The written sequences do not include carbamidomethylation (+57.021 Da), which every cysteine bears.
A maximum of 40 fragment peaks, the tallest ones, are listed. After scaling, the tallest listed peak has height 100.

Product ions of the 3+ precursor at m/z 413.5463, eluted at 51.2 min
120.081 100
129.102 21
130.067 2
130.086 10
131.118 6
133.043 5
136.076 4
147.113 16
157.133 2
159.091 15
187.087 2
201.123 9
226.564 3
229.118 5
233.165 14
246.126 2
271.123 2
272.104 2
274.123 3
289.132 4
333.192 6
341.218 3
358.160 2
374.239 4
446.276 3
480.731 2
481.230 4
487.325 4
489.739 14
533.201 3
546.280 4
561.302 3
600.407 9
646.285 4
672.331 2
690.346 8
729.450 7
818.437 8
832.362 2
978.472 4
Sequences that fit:
* FLCKEDLWK (confidence 99%)
PTMs: only the fixed ones
Precursor mass error: +0.4 ppm
Matched intensity: 83%
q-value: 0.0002
Source protein: sucrose-phosphate synthase (Ferpe_0508, H9UAV3)
Species: Fervidobacterium pennivorans
Observed mass: 1237.617 Da
Stretches of unproven order: none
Assigned peaks: y1 147.113 | y2 333.192 | y3 446.276 | y4 561.302 | y5 690.346 | y6 818.437 | y7 978.472 | y7++ 489.739 | y8++ 546.280 | y1-H2O 129.102 | y1-NH3 130.086 | y5-H2O 672.331 | y7-H2O++ 480.731 | y7-NH3++ 481.230 | a2 233.165 | internal DL-CO 201.123 | internal DL 229.118 | internal LC-CO 246.126 | internal LC 274.123 | internal CK 289.132 | internal EDL 358.160 | internal CKED 533.201 | immonium F 120.081 | immonium C(cam) 133.043 | immonium W 159.091

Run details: The material is from Fervidobacterium pennivorans DSM 9078. The proteins had been digested by trypsin. Acquisition was done on Orbitrap Exploris 480.